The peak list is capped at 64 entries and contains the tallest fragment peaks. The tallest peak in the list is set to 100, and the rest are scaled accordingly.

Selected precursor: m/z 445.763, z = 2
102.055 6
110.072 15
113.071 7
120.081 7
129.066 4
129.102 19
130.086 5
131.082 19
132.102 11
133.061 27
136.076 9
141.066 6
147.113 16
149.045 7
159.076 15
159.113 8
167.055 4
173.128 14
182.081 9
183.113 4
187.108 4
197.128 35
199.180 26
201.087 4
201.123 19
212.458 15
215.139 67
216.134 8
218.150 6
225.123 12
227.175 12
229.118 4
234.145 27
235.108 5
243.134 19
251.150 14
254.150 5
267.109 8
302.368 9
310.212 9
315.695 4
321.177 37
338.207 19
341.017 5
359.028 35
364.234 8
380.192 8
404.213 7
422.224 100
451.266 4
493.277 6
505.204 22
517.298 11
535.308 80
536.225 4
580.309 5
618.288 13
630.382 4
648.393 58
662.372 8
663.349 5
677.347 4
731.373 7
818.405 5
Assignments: 422.224 [y4] | 535.308 [y5] | 215.139 [a2] | 648.393 [y6] | 321.177 [y3] | 234.145 [y2] | 199.180 [int(LL-CO)] | 338.207 [b3-H2O] | 129.102 [y1-H2O] | 243.134 [b2] | 147.113 [y1] | 225.123 [b2-H2O] | 227.175 [int(LL)] | 517.298 [y5-H2O] | 216.134 [y2-H2O] | 404.213 [y4-H2O] | 102.055 [a1] | 130.086 [y1-NH3] | 630.382 [y6-H2O] | 315.695 [y6-H2O²⁺]
Assignment: ELLLTSSK
Reliability: secure, 99%
Runners-up: none found
Mods: none | Intensity explained: 55% | Backbone bonds with an ion: 6 of 7 | Organism: Legionella pneumophila

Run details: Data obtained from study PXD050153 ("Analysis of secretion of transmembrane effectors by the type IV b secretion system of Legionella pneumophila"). Taxon: Legionella pneumophila. Digestion: trypsin. Recorded with HCD fragmentation (instrument: Q Exactive).